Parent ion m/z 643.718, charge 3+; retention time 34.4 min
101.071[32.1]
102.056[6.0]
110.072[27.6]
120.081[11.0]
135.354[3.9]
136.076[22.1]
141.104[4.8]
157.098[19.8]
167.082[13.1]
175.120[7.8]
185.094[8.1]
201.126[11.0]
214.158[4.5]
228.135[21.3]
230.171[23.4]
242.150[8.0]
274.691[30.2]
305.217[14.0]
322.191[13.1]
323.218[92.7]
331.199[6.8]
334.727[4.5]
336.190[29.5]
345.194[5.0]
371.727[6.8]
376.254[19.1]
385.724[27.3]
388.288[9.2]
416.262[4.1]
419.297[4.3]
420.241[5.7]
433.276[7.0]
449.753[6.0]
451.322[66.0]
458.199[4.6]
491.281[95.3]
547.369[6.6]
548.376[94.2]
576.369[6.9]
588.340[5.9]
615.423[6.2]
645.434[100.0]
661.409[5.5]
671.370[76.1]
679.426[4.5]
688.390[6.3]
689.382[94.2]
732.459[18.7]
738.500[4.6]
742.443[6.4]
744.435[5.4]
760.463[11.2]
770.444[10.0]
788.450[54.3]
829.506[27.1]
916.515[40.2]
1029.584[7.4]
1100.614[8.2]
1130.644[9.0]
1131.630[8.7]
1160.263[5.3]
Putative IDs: {"(tmtpro)-ADPTVQLAPSPPK(tmtpro)": 0.99}
Modified residues: a TMTpro tag on the N-terminus and a TMTpro tag on K13
Chemical formula: C75[13C]14H147N17[15N]4O25
Calculated monoisotopic mass: 1928.1228 Da
Matched intensity: 74%
Bond coverage: 12 of 12
Protein's organism: Mus musculus
Precursor neutral mass: 1928.132 Da
Matched peaks: [(645.434, "y3"), (491.281, "b2"), (548.376, "y2"), (689.382, "b4"), (323.218, "y3^2+"), (671.370, "b4-H2O"), (451.322, "y1"), (788.450, "b5"), (916.515, "b6"), (101.071, "imm(Q)"), (274.691, "y2^2+"), (829.506, "y5"), (228.135, "int. VQ"), (157.098, "int. PS-CO"), (376.254, "b1"), (732.459, "y4"), (305.217, "cleaved tag"), (167.082, "int. PS-H2O"), (201.126, "int. TV"), (770.444, "b5-H2O"), (185.094, "int. PS"), (242.150, "int. QL"), (1029.584, "b7"), (588.340, "b3"), (214.158, "int. QL-CO")]

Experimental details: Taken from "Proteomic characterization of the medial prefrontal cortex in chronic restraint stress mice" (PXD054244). Material from Mus musculus was analysed. Recorded for this sample: material: medial prefrontal cortex. Cleavage enzyme: trypsin. The instrument was Orbitrap Fusion Lumos.